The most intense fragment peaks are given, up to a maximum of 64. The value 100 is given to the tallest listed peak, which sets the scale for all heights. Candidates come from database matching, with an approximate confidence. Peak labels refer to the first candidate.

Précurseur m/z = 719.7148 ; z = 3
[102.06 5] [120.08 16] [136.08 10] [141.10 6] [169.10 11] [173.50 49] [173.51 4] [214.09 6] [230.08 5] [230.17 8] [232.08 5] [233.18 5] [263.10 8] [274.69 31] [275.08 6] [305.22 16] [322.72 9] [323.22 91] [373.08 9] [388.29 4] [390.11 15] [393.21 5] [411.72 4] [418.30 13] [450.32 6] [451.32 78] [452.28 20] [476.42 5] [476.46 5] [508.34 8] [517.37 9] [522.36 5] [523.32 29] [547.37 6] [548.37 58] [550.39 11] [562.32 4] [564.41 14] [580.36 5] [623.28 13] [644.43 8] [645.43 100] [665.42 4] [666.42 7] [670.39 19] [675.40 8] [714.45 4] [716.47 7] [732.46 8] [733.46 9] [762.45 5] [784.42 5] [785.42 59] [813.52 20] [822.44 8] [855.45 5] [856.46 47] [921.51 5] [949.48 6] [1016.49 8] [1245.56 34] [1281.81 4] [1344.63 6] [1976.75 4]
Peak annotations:
- y1 +K(+304.21), 451.32
- y2 +P, 548.37
- y2^2+, 274.69
- y3 +P, 645.43
- y3^2+, 323.22
- y4 +A, 716.47
- y5 +P, 813.52
- b1 +(+304.21)-F, 452.28
- b2 +A, 523.32
- b3 +F, 670.39
- b4 +D, 785.42
- b5 +A, 856.46
- b6 +C(+57.02), 1016.49
- b8 +ND, 1245.56
- b9 +V, 1344.63
- internal-PA-CO, 141.10
- internal-PA, 169.10
- internal-ND, 230.08
- internal-AC(+57.02), 232.08
- internal-FD, 263.10
- internal-C(+57.02)N, 275.08
- internal-C(+57.02)ND, 390.11
- Imm-F, 120.08
- tag ion, 305.22
Candidates, best first:
  (+304.21)-FAFDAC(+57.02)NDVPAPPK(+304.21)	0.99
PTMs: a TMTpro tag on the N-terminus, carbamidomethylation on C6 and a TMTpro tag on K14
Theoretical neutral mass: 2156.1222 Da
Mass error: +0.2 ppm
Explained intensity: 69%
Cleavages seen: 12 of 13
Neutral mass: 2156.123 Da
Residues the ladder does not order: N7-D8

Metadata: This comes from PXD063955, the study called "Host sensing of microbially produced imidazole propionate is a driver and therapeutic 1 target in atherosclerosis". Source organism: Mus musculus. Protease used: trypsin. The fragmentation method was HCD, and the measurements were made on Orbitrap Fusion.